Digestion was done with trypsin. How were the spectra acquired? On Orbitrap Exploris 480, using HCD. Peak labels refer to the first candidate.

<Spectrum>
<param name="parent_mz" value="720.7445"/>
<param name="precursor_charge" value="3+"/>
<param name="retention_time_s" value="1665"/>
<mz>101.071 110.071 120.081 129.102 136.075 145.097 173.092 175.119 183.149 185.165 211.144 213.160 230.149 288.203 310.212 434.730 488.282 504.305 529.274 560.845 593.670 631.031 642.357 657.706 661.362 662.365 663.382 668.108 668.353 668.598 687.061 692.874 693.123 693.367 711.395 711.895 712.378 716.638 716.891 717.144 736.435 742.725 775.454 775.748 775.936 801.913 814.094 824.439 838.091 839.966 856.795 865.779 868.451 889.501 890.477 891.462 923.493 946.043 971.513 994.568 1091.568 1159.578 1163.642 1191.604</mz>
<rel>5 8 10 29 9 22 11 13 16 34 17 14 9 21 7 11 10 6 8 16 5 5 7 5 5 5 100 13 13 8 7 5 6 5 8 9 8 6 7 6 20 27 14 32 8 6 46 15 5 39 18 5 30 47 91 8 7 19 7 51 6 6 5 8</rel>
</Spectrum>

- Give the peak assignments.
  y1 +R (175.119), y4 +PQE (529.274), y5 +L (642.357), y7 +PE (868.451), y7 2+ (434.730), y12 2+ (711.395), y14 2+ +EK (839.966), y15 2+ +V (889.501), y16 2+ +L (946.043), y16 3+ (631.031), y17 2+ +P (994.568), y17 3+ (663.382), y18 3+ +A (687.061), b2 +TA (173.092), a2 (145.097), internal PLV (310.212), immonium Q (101.071), y12 2+ M+1 (711.895)

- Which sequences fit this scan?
  TAPLVEKVRGQIPELPQER
Posterior probability: 0.99